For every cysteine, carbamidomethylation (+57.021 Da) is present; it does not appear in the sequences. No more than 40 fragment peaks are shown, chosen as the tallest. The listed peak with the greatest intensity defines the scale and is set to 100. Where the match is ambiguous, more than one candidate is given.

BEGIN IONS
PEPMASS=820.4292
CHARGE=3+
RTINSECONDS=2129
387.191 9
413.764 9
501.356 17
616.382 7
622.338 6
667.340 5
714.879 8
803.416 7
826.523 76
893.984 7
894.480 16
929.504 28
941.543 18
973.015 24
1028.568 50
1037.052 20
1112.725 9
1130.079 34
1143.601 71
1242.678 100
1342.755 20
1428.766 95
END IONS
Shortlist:
* SLADQSASTGISVVDSDPIDVVKR [0.99]
Precursor mass error: +4.3 ppm; Neutral mass: 2458.266 Da; Stretches of unproven order: S1-L2, A3-D4, S8-I11, S12-V13, P18-I19, V21-R24
Peak labels: b4 387.191, y7++ 413.764, y4 501.356, y5 616.382, y13++ 714.879, y7 826.523, y17++ 893.984, y18++ 929.504, y8 941.543, y19++ 973.015, y9 1028.568, y20++ 1037.052, y22++ 1130.079, y10 1143.601, y11 1242.678, y13 1428.766

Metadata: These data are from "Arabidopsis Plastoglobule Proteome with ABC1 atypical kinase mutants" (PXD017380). The material is from Arabidopsis thaliana. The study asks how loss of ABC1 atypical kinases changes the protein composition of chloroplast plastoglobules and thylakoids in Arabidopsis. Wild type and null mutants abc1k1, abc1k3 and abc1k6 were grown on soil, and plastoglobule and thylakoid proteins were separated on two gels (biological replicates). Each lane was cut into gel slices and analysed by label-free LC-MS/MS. Conditions of this sample: strain: Col-0; time: 2.5 weeks growth; medium: soil, 16 hour photoperiod. Digestion enzyme: trypsin. Instrument for these spectra: Q Exactive.